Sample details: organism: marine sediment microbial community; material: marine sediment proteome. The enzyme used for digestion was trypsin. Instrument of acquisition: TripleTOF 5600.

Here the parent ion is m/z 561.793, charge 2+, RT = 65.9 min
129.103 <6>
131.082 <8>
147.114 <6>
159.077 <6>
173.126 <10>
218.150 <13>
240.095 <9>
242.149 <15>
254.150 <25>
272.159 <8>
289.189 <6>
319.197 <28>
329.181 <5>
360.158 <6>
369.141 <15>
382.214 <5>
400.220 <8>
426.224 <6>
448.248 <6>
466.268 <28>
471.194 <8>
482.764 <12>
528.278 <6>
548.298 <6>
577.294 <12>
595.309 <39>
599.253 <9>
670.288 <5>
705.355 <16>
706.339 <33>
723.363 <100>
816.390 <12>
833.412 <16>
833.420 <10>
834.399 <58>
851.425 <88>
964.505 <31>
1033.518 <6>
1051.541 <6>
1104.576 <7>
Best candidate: ASLQQEFTAK
How sure: high
PTMs: none | Elemental formula: C49H79N13O17 | Matched intensity: 85% | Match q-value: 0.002 | Neutral mass: 1121.571 Da | Order not shown by the fragments: none
Fragment ions: 129.103 is y1-H2O, 131.082 is a2, 147.114 is y1, 159.077 is b2, 218.150 is y2, 242.149 is int LQ, 254.150 is b3-H2O, 272.159 is b3, 319.197 is y3, 329.181 is int SLQ, 382.214 is b4-H2O, 400.220 is b4, 426.224 is y7++, 448.248 is y4-H2O, 466.268 is y4, 482.764 is y8++, 528.278 is b5, 577.294 is y5-H2O, 595.309 is y5, 705.355 is y6-H2O, 706.339 is y6-NH3, 723.363 is y6, 833.412 is y7-H2O, 834.399 is y7-NH3, 851.425 is y7, 964.505 is y8, 1033.518 is y9-H2O, 1051.541 is y9